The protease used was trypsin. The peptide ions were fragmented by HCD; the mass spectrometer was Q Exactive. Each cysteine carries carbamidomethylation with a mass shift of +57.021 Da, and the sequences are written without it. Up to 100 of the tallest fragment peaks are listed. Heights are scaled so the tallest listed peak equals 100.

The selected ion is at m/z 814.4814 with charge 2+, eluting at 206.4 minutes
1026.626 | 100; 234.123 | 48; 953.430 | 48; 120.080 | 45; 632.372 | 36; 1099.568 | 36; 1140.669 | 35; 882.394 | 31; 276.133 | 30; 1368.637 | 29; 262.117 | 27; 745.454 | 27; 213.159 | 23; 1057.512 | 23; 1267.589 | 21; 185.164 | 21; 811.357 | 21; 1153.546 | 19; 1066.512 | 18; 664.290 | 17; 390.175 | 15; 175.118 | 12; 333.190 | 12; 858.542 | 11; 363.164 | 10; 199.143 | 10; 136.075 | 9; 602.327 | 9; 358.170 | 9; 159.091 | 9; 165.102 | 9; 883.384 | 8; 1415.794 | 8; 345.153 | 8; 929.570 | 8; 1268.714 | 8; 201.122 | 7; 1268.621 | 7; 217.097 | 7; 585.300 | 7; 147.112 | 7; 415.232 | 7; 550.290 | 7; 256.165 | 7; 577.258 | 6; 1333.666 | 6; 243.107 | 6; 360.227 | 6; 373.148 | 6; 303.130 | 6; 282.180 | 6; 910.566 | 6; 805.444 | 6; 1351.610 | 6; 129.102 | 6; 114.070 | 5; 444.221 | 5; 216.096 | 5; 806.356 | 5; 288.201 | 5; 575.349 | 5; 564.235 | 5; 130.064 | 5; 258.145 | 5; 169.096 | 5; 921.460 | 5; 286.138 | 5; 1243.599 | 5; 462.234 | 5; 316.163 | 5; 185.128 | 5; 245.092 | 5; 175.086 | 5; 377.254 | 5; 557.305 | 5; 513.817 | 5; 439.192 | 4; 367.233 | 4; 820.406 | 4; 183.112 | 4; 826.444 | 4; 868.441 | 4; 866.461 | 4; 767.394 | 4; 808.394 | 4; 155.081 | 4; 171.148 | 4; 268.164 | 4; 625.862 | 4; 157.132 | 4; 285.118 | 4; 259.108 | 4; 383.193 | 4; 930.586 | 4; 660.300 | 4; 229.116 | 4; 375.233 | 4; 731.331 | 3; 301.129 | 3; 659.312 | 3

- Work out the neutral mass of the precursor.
  1626.948 Da, found by subtracting 1.00728 from the m/z and multiplying the difference by 2.

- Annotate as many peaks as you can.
  175.118 y1
632.372 y6
745.454 y7
858.542 y8
929.570 y9
1026.626 y10
513.817 y10++
1140.669 y11
1415.794 y13
213.159 b2
360.227 b3
602.327 b5
625.862 y12-H2O++
585.300 b5-NH3
185.164 a2
282.180 int PAL
390.175 int FQN
120.080 immonium F

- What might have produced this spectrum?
  LVFQNPALLASLSVR, confident

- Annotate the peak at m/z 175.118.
  m/z 175.118 corresponds to y1, i.e. the last residue (R), charge 1+.

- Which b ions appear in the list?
  b2, b3 and b5.

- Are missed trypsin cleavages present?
  Zero missed sites.